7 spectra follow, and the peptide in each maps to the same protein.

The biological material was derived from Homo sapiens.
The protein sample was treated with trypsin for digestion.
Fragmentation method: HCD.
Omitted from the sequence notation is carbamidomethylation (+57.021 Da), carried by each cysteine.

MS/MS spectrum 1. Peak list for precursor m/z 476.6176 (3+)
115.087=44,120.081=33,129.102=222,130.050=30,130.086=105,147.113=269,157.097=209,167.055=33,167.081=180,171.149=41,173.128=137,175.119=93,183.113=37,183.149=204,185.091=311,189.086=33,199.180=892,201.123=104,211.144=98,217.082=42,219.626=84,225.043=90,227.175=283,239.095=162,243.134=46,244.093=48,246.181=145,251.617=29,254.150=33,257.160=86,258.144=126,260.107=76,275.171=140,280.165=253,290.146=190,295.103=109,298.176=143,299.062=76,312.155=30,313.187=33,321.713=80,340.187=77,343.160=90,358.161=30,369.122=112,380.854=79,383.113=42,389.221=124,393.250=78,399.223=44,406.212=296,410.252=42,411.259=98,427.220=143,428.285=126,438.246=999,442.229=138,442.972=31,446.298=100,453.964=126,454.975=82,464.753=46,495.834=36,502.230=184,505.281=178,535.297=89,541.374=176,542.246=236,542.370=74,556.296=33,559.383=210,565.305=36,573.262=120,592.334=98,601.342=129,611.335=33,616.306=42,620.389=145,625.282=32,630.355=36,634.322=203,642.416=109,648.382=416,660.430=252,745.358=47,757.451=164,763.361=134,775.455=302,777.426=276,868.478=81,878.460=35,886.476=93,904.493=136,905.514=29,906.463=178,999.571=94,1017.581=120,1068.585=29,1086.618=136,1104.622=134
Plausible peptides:
1) ILPSLEDTLSLVK - confident
Fragment assignments: y1-H2O at 129.102 | y1-NH3 at 130.086 | y1 at 147.113 | a2 at 199.180 | b2 at 227.175 | y2 at 246.181 | int LPS-H2O at 280.165 | int LPS at 298.176 | y6-H2O 2+ at 321.713 | int LED at 358.161 | b4-H2O at 393.250 | b4 at 411.259 | int PSLE at 427.220 | y4-H2O at 428.285 | y4 at 446.298 | y5-H2O at 541.374 | int PSLED at 542.246 | y5 at 559.383 | y11-H2O 2+ at 592.334 | y11 2+ at 601.342 | y6-H2O at 642.416 | y6 at 660.430 | y7-H2O at 757.451 | y7 at 775.455 | y8 at 904.493 | y9-H2O at 999.571 | y9 at 1017.581 | y10-H2O at 1086.618 | y10 at 1104.622

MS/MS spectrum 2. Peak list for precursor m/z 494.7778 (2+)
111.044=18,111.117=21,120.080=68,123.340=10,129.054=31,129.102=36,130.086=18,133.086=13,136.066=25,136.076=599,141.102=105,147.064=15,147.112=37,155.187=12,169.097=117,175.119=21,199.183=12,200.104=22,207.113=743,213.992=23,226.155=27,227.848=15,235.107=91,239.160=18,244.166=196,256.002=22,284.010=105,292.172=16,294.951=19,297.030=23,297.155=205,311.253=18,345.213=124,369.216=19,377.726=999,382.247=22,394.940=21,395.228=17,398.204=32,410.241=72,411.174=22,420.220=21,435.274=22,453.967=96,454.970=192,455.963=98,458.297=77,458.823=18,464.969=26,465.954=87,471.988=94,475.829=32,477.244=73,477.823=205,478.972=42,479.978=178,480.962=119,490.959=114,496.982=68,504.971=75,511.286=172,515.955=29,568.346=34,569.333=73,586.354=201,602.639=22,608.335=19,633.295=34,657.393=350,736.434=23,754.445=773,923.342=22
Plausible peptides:
1) AYPAQITPK - confident
Fragment assignments: y1-H2O at 129.102 | y1-NH3 at 130.086 | Y immonium at 136.076 | int PA-CO at 141.102 | y1 at 147.112 | int PA at 169.097 | int AQ at 200.104 | a2 at 207.113 | y2-H2O at 226.155 | b2 at 235.107 | y2 at 244.166 | int PAQ at 297.155 | y3 at 345.213 | y7-NH3 2+ at 369.216 | y7 2+ at 377.726 | int PAQI at 410.241 | y4 at 458.297 | int PAQIT at 511.286 | y5-H2O at 568.346 | y5-NH3 at 569.333 | y5 at 586.354 | y6 at 657.393 | y7-H2O at 736.434 | y7 at 754.445

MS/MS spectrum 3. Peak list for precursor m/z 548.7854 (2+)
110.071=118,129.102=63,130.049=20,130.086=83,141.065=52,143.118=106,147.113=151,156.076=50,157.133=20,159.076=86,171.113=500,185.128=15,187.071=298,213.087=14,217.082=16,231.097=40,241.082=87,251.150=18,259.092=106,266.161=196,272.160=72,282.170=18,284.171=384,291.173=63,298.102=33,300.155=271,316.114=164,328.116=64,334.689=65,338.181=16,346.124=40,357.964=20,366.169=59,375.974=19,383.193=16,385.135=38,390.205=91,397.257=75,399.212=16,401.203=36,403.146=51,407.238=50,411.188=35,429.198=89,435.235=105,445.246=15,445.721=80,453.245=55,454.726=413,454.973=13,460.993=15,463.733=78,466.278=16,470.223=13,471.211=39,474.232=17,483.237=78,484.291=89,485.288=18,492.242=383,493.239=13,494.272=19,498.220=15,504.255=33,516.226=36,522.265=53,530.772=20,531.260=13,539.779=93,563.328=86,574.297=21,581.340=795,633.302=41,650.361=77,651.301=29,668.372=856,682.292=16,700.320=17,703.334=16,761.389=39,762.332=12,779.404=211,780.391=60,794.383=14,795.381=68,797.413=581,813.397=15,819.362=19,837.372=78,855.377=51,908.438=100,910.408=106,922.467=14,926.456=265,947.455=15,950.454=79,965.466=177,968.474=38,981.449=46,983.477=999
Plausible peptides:
1) LGEESPSLHK - confident
Fragment assignments: H immonium at 110.071 | y1-H2O at 129.102 | y1-NH3 at 130.086 | a2 at 143.118 | y1 at 147.113 | int GE-CO at 159.076 | b2 at 171.113 | int GE at 187.071 | int ES at 217.082 | int EE-CO at 231.097 | int EE-H2O at 241.082 | int LH at 251.150 | int EE at 259.092 | y2-H2O at 266.161 | a3 at 272.160 | y5-H2O 2+ at 282.170 | y2 at 284.171 | y5 2+ at 291.173 | int GEE-H2O at 298.102 | b3 at 300.155 | int GEE at 316.114 | int EES-H2O at 328.116 | y6 2+ at 334.689 | int SLH at 338.181 | int EES at 346.124 | y7-H2O 2+ at 390.205 | y3 at 397.257 | y7 2+ at 399.212 | a4 at 401.203 | int GEES at 403.146 | b4-H2O at 411.188 | b4 at 429.198 | int PSLH at 435.235 | y8-H2O 2+ at 454.726 | y8 2+ at 463.733 | y4-H2O at 466.278 | y9-H2O 2+ at 483.237 | y4 at 484.291 | y9 2+ at 492.242 | b5-H2O at 498.220 | b5 at 516.226 | prec-H2O 2+ at 539.779 | y5-H2O at 563.328 | y5 at 581.340 | y6-H2O at 650.361 | y6 at 668.372 | b7 at 700.320 | y7-H2O at 779.404 | y7-NH3 at 780.391 | b8-H2O at 795.381 | y7 at 797.413 | b8 at 813.397 | y8-H2O at 908.438 | a9 at 922.467 | y8 at 926.456 | b9 at 950.454 | y9-H2O at 965.466 | y9 at 983.477

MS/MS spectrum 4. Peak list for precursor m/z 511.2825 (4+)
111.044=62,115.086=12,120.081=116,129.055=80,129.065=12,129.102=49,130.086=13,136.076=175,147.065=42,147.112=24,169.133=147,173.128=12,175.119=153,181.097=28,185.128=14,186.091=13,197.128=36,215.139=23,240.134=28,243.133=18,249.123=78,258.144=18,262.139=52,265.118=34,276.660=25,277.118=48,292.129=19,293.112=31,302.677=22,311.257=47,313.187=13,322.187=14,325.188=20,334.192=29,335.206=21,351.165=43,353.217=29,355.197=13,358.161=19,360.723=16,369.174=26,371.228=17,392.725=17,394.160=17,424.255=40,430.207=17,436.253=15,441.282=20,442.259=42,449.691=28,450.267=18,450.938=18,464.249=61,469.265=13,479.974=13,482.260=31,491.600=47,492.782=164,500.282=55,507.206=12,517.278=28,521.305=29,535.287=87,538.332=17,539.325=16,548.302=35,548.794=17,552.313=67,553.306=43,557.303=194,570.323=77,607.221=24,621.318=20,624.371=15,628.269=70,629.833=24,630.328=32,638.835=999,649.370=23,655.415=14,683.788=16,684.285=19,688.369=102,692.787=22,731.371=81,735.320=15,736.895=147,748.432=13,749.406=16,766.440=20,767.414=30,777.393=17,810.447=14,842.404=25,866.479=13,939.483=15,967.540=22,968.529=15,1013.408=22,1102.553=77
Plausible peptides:
1) EKLAQPVYETVQRPLDR - confident
Fragment assignments: Y immonium at 136.076 | int PV-CO at 169.133 | y1 at 175.119 | int LA at 185.128 | int PV at 197.128 | b2-H2O at 240.134 | b2 at 258.144 | int YE-CO at 265.118 | b5-H2O 2+ at 276.660 | int YE at 293.112 | int LAQ at 313.187 | b6-H2O 2+ at 325.188 | b6 2+ at 334.192 | b3-H2O at 353.217 | b3 at 371.228 | y6 2+ at 392.725 | int YET at 394.160 | b4-H2O at 424.255 | int KLAQ at 441.282 | y12 3+ at 491.600 | y8 2+ at 492.782 | y4 at 500.282 | y9-H2O 2+ at 548.302 | y9-NH3 2+ at 548.794 | b5-H2O at 552.313 | y9 2+ at 557.303 | b5 at 570.323 | b11-NH3 2+ at 621.318 | b11 2+ at 629.833 | y10-NH3 2+ at 630.328 | y10 2+ at 638.835 | b6-H2O at 649.370 | y11 2+ at 688.369 | y12 2+ at 736.895 | b7-H2O at 748.432 | b7 at 766.440 | y6-NH3 at 767.414 | y7-NH3 at 866.479

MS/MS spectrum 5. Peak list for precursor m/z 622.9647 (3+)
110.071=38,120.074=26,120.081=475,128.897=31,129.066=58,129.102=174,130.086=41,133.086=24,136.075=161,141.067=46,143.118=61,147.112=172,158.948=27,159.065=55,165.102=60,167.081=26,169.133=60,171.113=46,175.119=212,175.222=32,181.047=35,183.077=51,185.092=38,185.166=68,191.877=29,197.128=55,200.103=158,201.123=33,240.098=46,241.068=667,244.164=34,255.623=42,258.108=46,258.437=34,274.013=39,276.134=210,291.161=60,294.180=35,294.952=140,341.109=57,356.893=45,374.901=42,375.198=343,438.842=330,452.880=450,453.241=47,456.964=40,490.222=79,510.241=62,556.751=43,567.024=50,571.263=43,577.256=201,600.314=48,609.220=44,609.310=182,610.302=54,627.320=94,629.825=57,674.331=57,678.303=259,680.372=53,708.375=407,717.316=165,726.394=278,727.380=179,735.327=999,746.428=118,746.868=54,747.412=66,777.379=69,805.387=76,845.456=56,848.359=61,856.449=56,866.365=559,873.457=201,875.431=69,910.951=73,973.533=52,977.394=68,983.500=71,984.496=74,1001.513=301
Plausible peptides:
1) EQNRVVFQMGTSDAER - confident
Fragment assignments: F immonium at 120.081 | y1 at 175.119 | b2-H2O at 240.098 | b4-H2O 2+ at 255.623 | b2 at 258.108 | int FQ at 276.134 | y3 at 375.198 | y4 at 490.222 | b4-H2O at 510.241 | y5 at 577.256 | b5-H2O at 609.310 | b5 at 627.320 | y6 at 678.303 | b6-H2O at 708.375 | y7-H2O at 717.316 | b6 at 726.394 | y7 at 735.327 | y14 2+ at 805.387 | a7 at 845.456 | y8-H2O at 848.359 | y8 at 866.365 | b7 at 873.457 | y9-NH3 at 977.394 | b8-H2O at 983.500 | b8-NH3 at 984.496 | b8 at 1001.513

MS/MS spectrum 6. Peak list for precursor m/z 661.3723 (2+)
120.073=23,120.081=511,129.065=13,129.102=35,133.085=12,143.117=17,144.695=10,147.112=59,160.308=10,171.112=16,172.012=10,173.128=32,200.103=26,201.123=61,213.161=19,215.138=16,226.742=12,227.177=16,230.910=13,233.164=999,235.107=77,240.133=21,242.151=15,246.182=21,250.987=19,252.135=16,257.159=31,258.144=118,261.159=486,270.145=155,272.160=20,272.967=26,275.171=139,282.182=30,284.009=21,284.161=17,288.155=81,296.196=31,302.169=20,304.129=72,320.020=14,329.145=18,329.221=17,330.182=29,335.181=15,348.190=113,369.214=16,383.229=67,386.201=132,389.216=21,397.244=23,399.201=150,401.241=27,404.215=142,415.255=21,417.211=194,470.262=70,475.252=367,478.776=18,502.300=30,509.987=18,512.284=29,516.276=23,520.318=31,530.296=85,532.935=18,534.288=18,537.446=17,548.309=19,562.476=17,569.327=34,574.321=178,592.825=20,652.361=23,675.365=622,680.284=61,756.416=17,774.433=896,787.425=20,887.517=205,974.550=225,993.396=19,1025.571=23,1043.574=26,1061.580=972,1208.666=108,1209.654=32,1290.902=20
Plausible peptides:
1) LFSSIVTVAEQK - confident
Fragment assignments: F immonium at 120.081 | y1-H2O at 129.102 | int VA-CO at 143.117 | y1 at 147.112 | int VA at 171.112 | int SI-CO at 173.128 | int SI at 201.123 | int IV at 213.161 | a2 at 233.164 | int FS at 235.107 | y2-H2O at 257.159 | y2-NH3 at 258.144 | b2 at 261.159 | int SSI-H2O at 270.145 | int TVA at 272.160 | y2 at 275.171 | int SSI at 288.155 | int AEQ at 329.145 | b3-H2O at 330.182 | b3 at 348.190 | y3-H2O at 386.201 | int SIVT at 401.241 | y3 at 404.215 | b4-H2O at 417.211 | y4 at 475.252 | y9-H2O 2+ at 478.776 | b5-H2O at 530.296 | b5 at 548.309 | y5 at 574.321 | prec-H2O 2+ at 652.361 | y6 at 675.365 | y7-H2O at 756.416 | y7 at 774.433 | y8 at 887.517 | y9 at 974.550 | y10-H2O at 1043.574 | y10 at 1061.580

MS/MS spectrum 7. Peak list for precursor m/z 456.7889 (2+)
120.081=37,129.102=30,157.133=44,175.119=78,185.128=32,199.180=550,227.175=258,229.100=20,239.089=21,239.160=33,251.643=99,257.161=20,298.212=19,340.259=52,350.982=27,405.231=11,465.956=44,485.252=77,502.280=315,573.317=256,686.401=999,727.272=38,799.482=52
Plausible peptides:
1) LILAPMVR - confident
Fragment assignments: int LA-CO at 157.133 | y1 at 175.119 | int LA at 185.128 | a2 at 199.180 | b2 at 227.175 | int PM at 229.100 | y4 2+ at 251.643 | y2-NH3 at 257.161 | int ILA at 298.212 | b3 at 340.259 | y3 at 405.231 | y4-NH3 at 485.252 | y4 at 502.280 | y5 at 573.317 | y6 at 686.401 | y7 at 799.482

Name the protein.
tRNA-dihydrouridine(20) synthase [NAD(P)+]-like (DUS2, Q9NX74).

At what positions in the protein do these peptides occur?
LILAPMVR (14-21), EQNRVVFQMGTSDAER (80-95), ILPSLEDTLSLVK (158-170), AYPAQITPK (363-371), EKLAQPVYETVQRPLDR (381-397), LFSSIVTVAEQK (398-409), LGEESPSLHK (441-450).

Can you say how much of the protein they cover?
85/493 residues (17%).